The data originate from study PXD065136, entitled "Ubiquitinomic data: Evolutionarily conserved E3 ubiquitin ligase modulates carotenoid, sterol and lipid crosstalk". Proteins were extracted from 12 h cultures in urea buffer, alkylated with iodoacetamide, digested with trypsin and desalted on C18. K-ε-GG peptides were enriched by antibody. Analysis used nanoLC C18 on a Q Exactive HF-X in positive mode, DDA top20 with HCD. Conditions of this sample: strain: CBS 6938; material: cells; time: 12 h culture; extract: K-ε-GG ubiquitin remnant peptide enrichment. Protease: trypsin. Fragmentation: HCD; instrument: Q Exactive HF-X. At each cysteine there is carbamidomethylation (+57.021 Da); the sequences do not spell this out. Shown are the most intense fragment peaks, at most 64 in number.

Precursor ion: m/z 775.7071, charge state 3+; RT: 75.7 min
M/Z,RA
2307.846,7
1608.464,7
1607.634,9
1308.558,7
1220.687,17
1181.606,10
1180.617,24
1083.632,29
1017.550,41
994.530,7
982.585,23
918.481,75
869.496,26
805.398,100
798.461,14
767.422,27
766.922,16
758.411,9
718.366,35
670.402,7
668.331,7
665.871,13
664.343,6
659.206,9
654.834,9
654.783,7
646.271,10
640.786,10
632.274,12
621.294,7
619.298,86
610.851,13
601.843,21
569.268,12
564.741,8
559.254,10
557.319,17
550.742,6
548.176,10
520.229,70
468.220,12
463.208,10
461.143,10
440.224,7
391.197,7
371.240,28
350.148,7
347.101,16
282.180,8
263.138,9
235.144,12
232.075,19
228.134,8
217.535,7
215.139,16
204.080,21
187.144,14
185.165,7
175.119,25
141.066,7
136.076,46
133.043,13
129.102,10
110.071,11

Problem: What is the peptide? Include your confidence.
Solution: CADNSGAK[+114.0429]NLYVISVVGCGAR
Confidence: high, 99%

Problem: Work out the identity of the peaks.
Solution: y8 at 805.398; y6 at 619.298; y9 at 918.481; y5 at 520.229; immonium Y at 136.076; y10 at 1017.550; y7 at 718.366; y1 at 175.119; y11 at 1180.617; a2 at 204.080; b2 at 232.075; b3 at 347.101; a1 at 133.043; internal YV-CO at 235.144; b5 at 548.176; b11-NH3^2 at 646.271; b4 at 461.143; y4 at 463.208; internal YV at 263.138; b7-NH3 at 659.206; internal NL at 228.134; b10-NH3^2 at 564.741; b11 at 1308.558; internal NLY at 391.197; b11^2 at 654.783

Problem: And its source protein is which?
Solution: 60s ribosomal protein l23 (A0A0F7SES1), residues 28 to 48.

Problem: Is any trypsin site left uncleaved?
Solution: None.

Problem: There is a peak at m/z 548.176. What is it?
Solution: m/z: 548.176 | Ion: b5 | Description: the first 5 residues (CADNS), charge 1+

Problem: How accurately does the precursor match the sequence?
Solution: The m/z calculates to 775.7073, so the error is -0.3 ppm.